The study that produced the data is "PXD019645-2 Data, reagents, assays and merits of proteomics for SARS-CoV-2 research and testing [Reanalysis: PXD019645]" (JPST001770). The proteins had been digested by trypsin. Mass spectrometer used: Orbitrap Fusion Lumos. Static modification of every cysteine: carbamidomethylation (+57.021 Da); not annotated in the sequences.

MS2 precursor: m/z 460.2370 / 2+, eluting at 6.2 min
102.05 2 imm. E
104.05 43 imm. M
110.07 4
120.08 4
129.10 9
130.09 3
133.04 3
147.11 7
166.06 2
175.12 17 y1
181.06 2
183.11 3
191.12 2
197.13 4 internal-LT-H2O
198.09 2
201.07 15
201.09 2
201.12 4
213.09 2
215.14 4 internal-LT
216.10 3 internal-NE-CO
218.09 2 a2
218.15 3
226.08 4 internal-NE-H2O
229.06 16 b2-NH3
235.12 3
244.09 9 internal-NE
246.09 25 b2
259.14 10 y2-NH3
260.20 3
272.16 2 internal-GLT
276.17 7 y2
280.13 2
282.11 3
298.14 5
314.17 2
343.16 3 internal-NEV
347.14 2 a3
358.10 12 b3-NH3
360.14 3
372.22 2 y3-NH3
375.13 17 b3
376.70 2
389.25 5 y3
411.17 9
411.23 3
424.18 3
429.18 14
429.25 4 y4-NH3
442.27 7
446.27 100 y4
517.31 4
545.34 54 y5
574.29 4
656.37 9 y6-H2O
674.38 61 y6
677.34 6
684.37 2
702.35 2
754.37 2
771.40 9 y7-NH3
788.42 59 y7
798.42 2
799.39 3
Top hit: MNEVGLTR (0.99)
Modifications: none
Elemental formula: C37H66N12O13S
Precursor mass error: +0.2 ppm
Explained intensity: 76%
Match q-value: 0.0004
Stretches of unproven order: none